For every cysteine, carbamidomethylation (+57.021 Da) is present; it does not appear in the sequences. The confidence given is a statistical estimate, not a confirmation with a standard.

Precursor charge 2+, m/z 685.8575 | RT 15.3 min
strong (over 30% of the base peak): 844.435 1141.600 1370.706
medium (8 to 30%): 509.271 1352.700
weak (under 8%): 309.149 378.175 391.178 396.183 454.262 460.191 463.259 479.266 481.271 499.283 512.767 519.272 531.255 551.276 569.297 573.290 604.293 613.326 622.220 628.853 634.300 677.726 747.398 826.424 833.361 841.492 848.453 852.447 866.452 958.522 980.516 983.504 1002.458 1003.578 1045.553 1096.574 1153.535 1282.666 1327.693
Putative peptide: AGTPSIPLDKDEK
Match confidence: 0.99
Other candidates: none in contention
Matched intensity: 79%
Backbone bonds with an ion: 7 of 12
Protein match: Kinesin-like protein (PDIGIT_LOCUS3882, A0A9W4U9I1)
Annotated peaks: 1370.706 -> precursor; 1141.600 -> y10; 844.435 -> y7; 509.271 -> b6-H2O; 1282.666 -> y12-NH3; 613.326 -> y11-NH3^2; 826.424 -> y7-H2O; 396.183 -> b5-H2O; 604.293 -> b12-NH3^2; 852.447 -> b9; 519.272 -> y4; 454.262 -> internal-PLDK; 634.300 -> y5; 479.266 -> y8^2; 747.398 -> y6; 980.516 -> b10; 391.178 -> y3; 309.149 -> b4-H2O

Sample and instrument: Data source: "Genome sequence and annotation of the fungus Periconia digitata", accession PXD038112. The biological source of the sample is Periconia digitata. Sample conditions: strain: Y3 (CNCM I-4278); material: mycelium. Digestion protease: trypsin. Acquisition was done on timsTOF Pro.